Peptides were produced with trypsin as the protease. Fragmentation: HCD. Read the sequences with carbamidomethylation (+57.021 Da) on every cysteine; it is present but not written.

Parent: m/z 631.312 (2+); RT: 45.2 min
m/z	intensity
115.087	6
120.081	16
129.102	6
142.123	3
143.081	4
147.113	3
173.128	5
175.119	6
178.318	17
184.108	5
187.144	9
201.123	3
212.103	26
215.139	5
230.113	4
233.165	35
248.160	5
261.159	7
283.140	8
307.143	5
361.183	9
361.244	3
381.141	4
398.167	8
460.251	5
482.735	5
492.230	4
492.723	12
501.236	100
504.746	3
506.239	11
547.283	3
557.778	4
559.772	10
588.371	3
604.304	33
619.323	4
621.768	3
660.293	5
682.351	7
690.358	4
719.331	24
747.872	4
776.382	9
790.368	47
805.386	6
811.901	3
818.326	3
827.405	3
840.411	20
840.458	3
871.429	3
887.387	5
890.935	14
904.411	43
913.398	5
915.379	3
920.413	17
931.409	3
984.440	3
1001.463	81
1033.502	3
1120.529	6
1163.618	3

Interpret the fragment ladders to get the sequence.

The neutral mass of the precursor (m/z 631.312, 2+) is 1260.609 Da.

y series from the C-terminal end, starting value H2O + H+ (19.018):
y1 175.119: +156.101 = R
y(n) 361.183: +186.064 = a gap consistent with W, or A + D, or E + G
y(n) 460.251: +99.068 = V
y(n) 547.283: +87.032 = S
y(n) 604.304: +57.021 = G
y(n) 719.331: +115.027 = D
y(n) 790.368: +71.037 = A
y(n) 904.411: +114.043 = N
y(n) 1001.463: +97.052 = P
Last y ion to MH+: 260.15 = a gap consistent with F + L/I

Reading, N- to C-terminus: [260.15 Da]PNADGSV[186.064 Da]R (unresolved stretches are given as masses).

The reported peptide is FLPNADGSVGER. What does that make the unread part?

FL accounts for the 260.15 gap (calc. 260.152).
GE accounts for the 186.064 gap (calc. 186.064).
Calculated mass 1260.610 Da; observed 1260.609 Da.

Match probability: 99%
Peak labels: 120.08 is imm F, 175.12 is y1, 184.11 is internal PN-CO, 212.10 is internal PN, 233.17 is a2, 261.16 is b2, 283.14 is internal PNA, 361.18 is y3, 398.17 is internal PNAD, 460.25 is y4, 492.23 is y10-H2O^2, 492.72 is y10-NH3^2, 501.24 is y10^2, 547.28 is y5, 557.78 is y11^2, 604.30 is y6, 719.33 is y7, 790.37 is y8, 887.39 is y9-NH3, 904.41 is y9, 984.44 is y10-NH3, 1001.46 is y10